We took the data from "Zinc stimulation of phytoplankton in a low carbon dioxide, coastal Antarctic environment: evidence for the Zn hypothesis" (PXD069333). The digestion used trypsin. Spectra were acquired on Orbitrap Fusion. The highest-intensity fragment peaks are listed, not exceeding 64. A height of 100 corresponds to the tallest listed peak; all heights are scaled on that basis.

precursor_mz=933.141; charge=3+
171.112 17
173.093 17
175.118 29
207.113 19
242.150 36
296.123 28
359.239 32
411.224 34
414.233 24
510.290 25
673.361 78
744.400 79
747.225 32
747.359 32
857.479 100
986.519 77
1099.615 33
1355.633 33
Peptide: TALQIDVENGC[Carbamidomethyl]PTDLAIEIAAQDLAR
How sure: very likely, 90%
Competing matches: nothing close
Modified residues: carbamidomethylation on C11
Molecular formula: C118H197N33O43S
Monoisotopic mass: 2796.3964 Da
Matched intensity: 73%
Measured neutral mass: 2796.401 Da
Residues whose order the peaks leave open: T1-A2, L3-Q4, I5-A16, A21-D23, L24-A25
What each peak is:
171.112 17 unassigned
173.093 17 b2
175.118 29 y1
207.113 19 unassigned
242.150 36 int LQ
296.123 28 unassigned
359.239 32 y3
411.224 34 unassigned
414.233 24 b4
510.290 25 b5-NH3
673.361 78 y6
744.400 79 y7
747.225 32 unassigned
747.359 32 unassigned
857.479 100 y8
986.519 77 y9
1099.615 33 y10
1355.633 33 unassigned